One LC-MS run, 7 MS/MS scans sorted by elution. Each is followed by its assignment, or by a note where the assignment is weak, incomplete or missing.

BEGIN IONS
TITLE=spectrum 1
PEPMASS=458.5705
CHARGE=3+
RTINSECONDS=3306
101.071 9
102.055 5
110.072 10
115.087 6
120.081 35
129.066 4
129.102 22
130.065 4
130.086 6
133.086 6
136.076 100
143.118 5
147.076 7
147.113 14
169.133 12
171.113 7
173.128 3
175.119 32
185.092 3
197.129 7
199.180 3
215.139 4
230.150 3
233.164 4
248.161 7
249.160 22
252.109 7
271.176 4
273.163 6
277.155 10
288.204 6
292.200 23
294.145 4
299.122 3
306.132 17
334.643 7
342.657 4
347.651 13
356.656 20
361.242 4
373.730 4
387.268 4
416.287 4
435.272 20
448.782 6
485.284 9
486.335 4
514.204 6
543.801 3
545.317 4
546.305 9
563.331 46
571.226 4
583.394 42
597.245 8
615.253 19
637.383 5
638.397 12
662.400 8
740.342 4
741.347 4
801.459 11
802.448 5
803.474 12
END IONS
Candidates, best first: {"GGHFDTPVQFLR": "99%"}
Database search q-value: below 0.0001 | Stretches of unproven order: G1-H3, F4-D5
Peak annotations: Q immonium = 101.07; H immonium = 110.07; F immonium = 120.08; y1 = 175.12; b3 = 252.11; y2-NH3 = 271.18; y2 = 288.20; b6-H2O(2+) = 299.12; b7-H2O(2+) = 347.65; b7(2+) = 356.66; y3 = 435.27; b5 = 514.20; y4-H2O = 545.32; y4-NH3 = 546.31; y4 = 563.33; b6-H2O = 597.25; b6 = 615.25; y5 = 662.40

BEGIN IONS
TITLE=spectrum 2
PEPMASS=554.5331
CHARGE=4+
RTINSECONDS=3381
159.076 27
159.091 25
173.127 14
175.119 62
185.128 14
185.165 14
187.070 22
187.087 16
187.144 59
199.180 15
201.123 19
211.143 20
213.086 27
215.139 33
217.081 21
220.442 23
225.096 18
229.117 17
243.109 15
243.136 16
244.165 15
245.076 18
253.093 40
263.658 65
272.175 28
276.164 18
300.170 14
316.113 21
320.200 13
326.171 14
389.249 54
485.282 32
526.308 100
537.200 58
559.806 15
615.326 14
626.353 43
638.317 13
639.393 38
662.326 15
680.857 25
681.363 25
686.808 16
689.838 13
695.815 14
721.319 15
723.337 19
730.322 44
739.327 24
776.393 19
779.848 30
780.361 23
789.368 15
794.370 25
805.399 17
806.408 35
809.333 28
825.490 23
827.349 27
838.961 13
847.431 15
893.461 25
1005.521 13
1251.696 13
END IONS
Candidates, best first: {"HDEASSLSHPDLTSVIHLTR": "99%"}
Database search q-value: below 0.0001 | Stretches of unproven order: H1-D2, E3-S8, P10-T13
Peak annotations: internal AS = 159.08; internal SL-CO = 173.13; y1 = 175.12; internal LT-CO = 187.14; internal SL = 201.12; internal PD = 213.09; internal LT = 215.14; internal DE-CO = 217.08; a2 = 225.10; internal DL = 229.12; internal DE = 245.08; b2 = 253.09; y4(2+) = 263.66; y2 = 276.16; internal DEA = 316.11; y5(2+) = 320.20; internal PDL = 326.17; y3 = 389.25; y4 = 526.31; y11(2+) = 626.35; y5 = 639.39; b13-H2O(2+) = 686.81; b13(2+) = 695.82; b14-H2O(2+) = 730.32; b14(2+) = 739.33; b15-H2O(2+) = 779.85; b8-H2O = 809.33; y7 = 825.49; b8 = 827.35; y11 = 1251.70

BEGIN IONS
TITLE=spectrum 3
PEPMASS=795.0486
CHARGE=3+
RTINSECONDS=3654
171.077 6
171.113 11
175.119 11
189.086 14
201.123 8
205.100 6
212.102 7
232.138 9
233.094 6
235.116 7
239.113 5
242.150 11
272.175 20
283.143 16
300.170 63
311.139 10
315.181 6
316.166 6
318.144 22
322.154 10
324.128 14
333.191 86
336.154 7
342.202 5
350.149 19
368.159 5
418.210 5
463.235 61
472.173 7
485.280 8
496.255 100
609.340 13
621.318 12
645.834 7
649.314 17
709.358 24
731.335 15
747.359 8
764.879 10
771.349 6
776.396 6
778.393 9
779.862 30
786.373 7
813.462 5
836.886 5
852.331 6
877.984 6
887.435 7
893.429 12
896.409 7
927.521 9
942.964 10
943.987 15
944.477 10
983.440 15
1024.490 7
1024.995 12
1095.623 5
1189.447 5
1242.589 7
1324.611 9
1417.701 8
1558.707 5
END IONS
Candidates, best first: {"STFYVLNPHNNLSSTEEQFR": "99%"}
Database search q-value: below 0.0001 | Stretches of unproven order: S1-T2, N10-L12, S14-F19
Peak annotations: b2-H2O = 171.08; y1 = 175.12; b2 = 189.09; b3-H2O = 318.14; b3 = 336.15; y12(2+) = 731.34; y13-NH3(2+) = 771.35; y13(2+) = 779.86; y14(2+) = 836.89; y15(2+) = 893.43; y7 = 896.41; y16(2+) = 942.96; y8 = 983.44; y17(2+) = 1024.49; y17(2+) iso1 = 1025.00; y11 = 1324.61; y13 = 1558.71

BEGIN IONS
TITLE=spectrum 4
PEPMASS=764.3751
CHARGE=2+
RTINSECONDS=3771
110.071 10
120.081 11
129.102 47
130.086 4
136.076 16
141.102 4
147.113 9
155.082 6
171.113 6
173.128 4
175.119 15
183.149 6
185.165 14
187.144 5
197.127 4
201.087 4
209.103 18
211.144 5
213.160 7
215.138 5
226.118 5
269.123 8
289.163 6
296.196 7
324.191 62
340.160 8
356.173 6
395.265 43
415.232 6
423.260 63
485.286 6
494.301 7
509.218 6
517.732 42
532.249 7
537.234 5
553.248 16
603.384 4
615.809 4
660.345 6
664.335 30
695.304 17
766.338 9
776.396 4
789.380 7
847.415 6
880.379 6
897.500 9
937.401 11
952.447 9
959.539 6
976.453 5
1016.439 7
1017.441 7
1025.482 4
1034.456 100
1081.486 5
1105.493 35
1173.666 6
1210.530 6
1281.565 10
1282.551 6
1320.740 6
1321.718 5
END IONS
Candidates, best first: {"(pyro)-QVLVAPGNAGTACSEK": "99%"}
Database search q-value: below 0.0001 | Stretches of unproven order: Q1-L3, G10-T11, A12-E15
Peak annotations: y1-H2O = 129.10; y1-NH3 = 130.09; y1 = 147.11; internal PG = 155.08; internal VA = 171.11; internal VL-CO = 185.17; internal VL = 213.16; internal APG = 226.12; internal PGN = 269.12; a3 = 296.20; b3 = 324.19; internal APGN = 340.16; a4 = 395.27; b4 = 423.26; b5 = 494.30; y11-NH3(2+) = 509.22; y11(2+) = 517.73; y5 = 537.23; y12(2+) = 553.25; y7 = 695.30; y8 = 766.34; y9 = 880.38; y10 = 937.40; y11-H2O = 1016.44; y11-H2O iso1 = 1017.44; y11 = 1034.46; y12 = 1105.49

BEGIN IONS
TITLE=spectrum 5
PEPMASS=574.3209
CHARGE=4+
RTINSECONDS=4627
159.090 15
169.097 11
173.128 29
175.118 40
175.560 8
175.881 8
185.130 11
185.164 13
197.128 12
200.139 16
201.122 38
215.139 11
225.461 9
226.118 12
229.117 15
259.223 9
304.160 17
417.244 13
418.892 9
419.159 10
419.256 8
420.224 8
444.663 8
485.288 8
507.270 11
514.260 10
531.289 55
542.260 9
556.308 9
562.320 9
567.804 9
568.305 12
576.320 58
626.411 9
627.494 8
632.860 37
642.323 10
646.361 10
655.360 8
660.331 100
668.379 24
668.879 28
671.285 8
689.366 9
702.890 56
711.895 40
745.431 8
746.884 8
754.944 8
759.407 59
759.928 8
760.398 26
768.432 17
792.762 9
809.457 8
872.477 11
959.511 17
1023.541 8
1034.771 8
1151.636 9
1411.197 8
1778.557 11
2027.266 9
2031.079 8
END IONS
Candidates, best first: {"KENIRPVWQLASLVENIER": "99%"}
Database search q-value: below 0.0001 | Stretches of unproven order: K1-V7, W8-Q9
Peak annotations: W immonium = 159.09; internal SL-CO = 173.13; y1 = 175.12; internal LA = 185.13; internal PV = 197.13; internal SL = 201.12; internal VE = 229.12; y2 = 304.16; y3 = 417.24; b7(2+) = 419.26; y9-NH3(2+) = 507.27; y4-NH3 = 514.26; y4 = 531.29; b9-NH3(2+) = 567.80; b9(2+) = 576.32; b10(2+) = 632.86; y5-H2O = 642.32; y5 = 660.33; b11(2+) = 668.38; b11(2+) iso1 = 668.88; b12-H2O(2+) = 702.89; b12(2+) = 711.90; y6 = 759.41; b13-NH3(2+) = 759.93; b13(2+) = 768.43; b14-NH3(2+) = 809.46; y7 = 872.48; y8 = 959.51; b9 = 1151.64

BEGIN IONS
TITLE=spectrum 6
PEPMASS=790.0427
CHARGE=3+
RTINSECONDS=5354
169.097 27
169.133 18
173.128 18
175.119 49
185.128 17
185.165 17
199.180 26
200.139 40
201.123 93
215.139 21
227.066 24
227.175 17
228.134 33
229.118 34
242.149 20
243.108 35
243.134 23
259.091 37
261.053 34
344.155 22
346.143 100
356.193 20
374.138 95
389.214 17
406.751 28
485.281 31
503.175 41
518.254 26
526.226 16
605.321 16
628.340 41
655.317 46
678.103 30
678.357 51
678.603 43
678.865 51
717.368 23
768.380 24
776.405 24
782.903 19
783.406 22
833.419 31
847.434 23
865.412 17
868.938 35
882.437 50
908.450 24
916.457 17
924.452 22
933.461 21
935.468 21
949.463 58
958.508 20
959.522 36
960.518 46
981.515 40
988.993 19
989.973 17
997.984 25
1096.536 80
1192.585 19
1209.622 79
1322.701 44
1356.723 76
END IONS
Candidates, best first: {"(ac)-CDIEEATNQLLDVNLHENQK": "99%"}
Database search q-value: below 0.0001 | Stretches of unproven order: C1-D2, N8-Q9, N14-L15, N18-K20
Peak annotations: internal LL-CO = 199.18; internal NL-CO = 200.14; internal DI-CO = 201.12; internal IE-CO = 215.14; internal LL = 227.18; internal NL = 228.13; internal DI = 229.12; internal QL = 242.15; internal NQ = 243.11; internal IE = 243.13; internal EE = 259.09; b2 = 261.05; internal TNQ = 344.16; a3 = 346.14; internal NQL = 356.19; b3 = 374.14; y3 = 389.21; b4 = 503.18; y4 = 518.25; y10(2+) = 605.32; y5 = 655.32; y12-NH3(2+) = 717.37; y13(2+) = 782.90; y13(2+) iso1 = 783.41; y14(2+) = 833.42; y7-NH3 = 865.41; y15(2+) = 868.94; y7 = 882.44; y16-H2O(2+) = 924.45; y16(2+) = 933.46; y8 = 981.52; y17-H2O(2+) = 988.99; y17(2+) = 997.98; y9 = 1096.54; y10-NH3 = 1192.59; y10 = 1209.62; y11 = 1322.70

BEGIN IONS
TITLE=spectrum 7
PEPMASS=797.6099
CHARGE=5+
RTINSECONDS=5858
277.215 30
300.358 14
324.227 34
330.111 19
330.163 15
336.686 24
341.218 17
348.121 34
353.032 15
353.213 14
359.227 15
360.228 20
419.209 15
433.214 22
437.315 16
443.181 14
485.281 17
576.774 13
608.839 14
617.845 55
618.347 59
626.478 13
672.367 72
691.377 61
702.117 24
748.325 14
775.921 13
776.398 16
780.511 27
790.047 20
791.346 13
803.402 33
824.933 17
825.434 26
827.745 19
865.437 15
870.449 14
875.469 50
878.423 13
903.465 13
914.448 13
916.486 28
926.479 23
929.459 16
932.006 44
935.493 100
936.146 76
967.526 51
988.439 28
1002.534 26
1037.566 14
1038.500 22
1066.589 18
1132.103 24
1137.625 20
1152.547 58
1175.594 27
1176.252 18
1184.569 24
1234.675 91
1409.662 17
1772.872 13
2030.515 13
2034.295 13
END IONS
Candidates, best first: {"MDTIDQDDELIRYISELAITTRPHQIIMPSAIER": "60%"}
Peak annotations: b3-H2O = 330.11; internal DTI = 330.16; y6(2+) = 336.69; b3 = 348.12; y6 = 672.37; y7 = 803.40; y14(2+) = 824.93; y14(2+) iso1 = 825.43; y15(2+) = 875.47; y8 = 916.49; y16(2+) = 932.01; y17(2+) = 967.53; y20(2+) = 1132.10
Probable co-eluting peptide: VLFPATGYLSIVWK (2+, m/z 797.46): b3 = 360.23; y9 = 1066.59; y10 = 1137.63; y11 = 1234.68

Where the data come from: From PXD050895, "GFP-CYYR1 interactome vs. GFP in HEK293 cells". Taxon: Homo sapiens. Sample conditions: strain: HEK293; material: cell lysate; extract: GFP-Trap affinity pull-down. Proteolysis was carried out with trypsin. Instrument: Q Exactive HF-X; fragmentation: HCD.